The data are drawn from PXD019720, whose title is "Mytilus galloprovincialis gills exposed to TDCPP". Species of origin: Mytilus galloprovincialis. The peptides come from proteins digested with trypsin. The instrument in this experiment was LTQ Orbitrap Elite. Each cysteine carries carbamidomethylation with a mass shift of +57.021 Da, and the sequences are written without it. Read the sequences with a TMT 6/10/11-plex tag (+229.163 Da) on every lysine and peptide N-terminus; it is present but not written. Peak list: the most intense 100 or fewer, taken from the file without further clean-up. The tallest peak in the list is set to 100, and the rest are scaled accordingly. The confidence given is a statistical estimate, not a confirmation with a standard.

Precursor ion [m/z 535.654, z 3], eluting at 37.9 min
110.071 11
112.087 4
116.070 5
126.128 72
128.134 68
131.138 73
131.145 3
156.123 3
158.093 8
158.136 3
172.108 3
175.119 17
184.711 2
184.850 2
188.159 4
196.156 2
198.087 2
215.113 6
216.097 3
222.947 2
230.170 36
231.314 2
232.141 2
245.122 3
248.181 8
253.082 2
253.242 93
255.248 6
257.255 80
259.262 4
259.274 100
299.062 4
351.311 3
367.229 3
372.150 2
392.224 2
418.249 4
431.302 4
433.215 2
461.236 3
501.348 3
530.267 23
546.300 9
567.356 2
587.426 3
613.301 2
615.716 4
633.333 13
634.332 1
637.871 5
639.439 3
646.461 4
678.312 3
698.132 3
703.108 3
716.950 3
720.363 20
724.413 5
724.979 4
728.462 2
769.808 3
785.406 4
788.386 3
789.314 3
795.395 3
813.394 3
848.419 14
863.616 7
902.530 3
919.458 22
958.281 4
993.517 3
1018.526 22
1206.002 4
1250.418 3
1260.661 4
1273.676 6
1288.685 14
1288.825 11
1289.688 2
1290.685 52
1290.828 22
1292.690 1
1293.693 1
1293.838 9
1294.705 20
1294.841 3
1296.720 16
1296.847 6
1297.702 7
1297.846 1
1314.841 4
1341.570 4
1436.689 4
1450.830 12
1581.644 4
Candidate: KVAQSSTGGVGR
How sure: very high, 99%
Modifications: only the fixed ones
Calculated mass: 1603.9411 Da
Explained intensity: 37%
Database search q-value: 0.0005
Protein match: Tubulin polymerization-promoting protein family member 3 (MGAL_10B070910, A0A8B6EIH5)
Position in protein: 119-130
Species: Mytilus galloprovincialis
Precursor neutral mass: 1603.940 Da
Order not fixed by the main ion series: T7-G9
Matched peaks: 175.119 = y1, 232.141 = y2, 546.300 = y6, 633.333 = y7, 720.363 = y8, 848.419 = y9, 919.458 = y10, 1018.526 = y11, 587.426 = b1, 637.871 = b9(2+), 158.093 = y1-NH3, 215.113 = y2-NH3, 112.087 = imm R-NH3, 230.170 = cleaved tag, 126.128 = reporter ion, 128.134 = reporter ion, 131.138 = reporter ion, 131.145 = reporter ion, 634.332 = y7 isotope